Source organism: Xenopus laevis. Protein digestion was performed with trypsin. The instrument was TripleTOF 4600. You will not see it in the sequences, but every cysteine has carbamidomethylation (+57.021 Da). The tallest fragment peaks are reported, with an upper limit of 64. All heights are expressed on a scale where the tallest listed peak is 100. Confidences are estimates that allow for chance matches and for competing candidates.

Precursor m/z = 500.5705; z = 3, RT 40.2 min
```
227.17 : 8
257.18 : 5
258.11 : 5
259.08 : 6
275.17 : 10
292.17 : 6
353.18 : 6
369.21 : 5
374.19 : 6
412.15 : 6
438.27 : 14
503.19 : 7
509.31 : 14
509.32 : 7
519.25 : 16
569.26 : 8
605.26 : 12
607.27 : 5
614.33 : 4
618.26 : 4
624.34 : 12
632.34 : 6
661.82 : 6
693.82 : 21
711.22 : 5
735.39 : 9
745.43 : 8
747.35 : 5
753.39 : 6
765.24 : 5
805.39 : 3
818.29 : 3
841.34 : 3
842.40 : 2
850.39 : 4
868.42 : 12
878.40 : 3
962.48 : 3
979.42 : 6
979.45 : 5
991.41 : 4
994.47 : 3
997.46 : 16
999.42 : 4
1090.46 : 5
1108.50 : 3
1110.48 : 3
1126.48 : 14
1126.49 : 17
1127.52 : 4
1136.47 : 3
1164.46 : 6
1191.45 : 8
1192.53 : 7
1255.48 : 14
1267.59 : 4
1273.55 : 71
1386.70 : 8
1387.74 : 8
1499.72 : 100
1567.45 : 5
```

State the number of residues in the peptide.
Length: 12 residues.

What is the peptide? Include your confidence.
{"LLM[Oxidation]EEDEDAYKK": 0.99}

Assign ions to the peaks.
1499.72 is parent; 1273.55 is y10; 693.82 is y11(2+); 1126.49 is y9; 997.46 is y8; 438.27 is y3; 509.31 is y4; 868.42 is y7; 624.34 is y5; 735.39 is y6-H2O; 661.82 is y11-CH4SO(2+); 753.39 is y6; 979.45 is y8-H2O; 850.39 is y7-H2O; 991.41 is b8; 1108.50 is y9-H2O